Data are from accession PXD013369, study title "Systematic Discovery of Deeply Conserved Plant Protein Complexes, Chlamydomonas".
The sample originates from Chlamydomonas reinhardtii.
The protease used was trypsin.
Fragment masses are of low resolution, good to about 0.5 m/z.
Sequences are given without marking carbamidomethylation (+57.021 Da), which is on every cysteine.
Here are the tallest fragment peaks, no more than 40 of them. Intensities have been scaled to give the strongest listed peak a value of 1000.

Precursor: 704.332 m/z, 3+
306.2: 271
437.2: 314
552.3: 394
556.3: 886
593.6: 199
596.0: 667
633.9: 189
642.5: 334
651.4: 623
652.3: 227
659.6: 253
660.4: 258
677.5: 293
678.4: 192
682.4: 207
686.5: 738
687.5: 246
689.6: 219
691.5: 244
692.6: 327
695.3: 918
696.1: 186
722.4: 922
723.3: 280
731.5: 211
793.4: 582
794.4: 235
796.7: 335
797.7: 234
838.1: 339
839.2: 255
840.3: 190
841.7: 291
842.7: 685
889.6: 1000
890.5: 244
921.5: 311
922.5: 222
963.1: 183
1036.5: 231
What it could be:
  WFGKGDKNAADQAAVDMMR	0.99
Chemical formula: C90H139N27O28S2
Monoisotopic mass: 2109.9724 Da
Cleavages seen: 12 of 18
Observed mass: 2109.974 Da
Fragment matches:
306.2: 271 y2
437.2: 314 y3
552.3: 394 y4
556.3: 886 unassigned
593.6: 199 y17 3+
596.0: 667 b11 2+
633.9: 189 unassigned
642.5: 334 y18 3+
651.4: 623 y5
652.3: 227 y5 isotope
659.6: 253 unassigned
660.4: 258 unassigned
677.5: 293 unassigned
678.4: 192 unassigned
682.4: 207 unassigned
686.5: 738 b13-H2O 2+
687.5: 246 unassigned
689.6: 219 unassigned
691.5: 244 b6
692.6: 327 unassigned
695.3: 918 b13 2+
696.1: 186 unassigned
722.4: 922 y6
723.3: 280 y6 isotope
731.5: 211 unassigned
793.4: 582 y7
794.4: 235 y7 isotope
796.7: 335 y15 2+
797.7: 234 unassigned
838.1: 339 b16 2+
839.2: 255 unassigned
840.3: 190 unassigned
841.7: 291 unassigned
842.7: 685 unassigned
889.6: 1000 y17 2+
890.5: 244 unassigned
921.5: 311 y8
922.5: 222 y8 isotope
963.1: 183 y18 2+
1036.5: 231 y9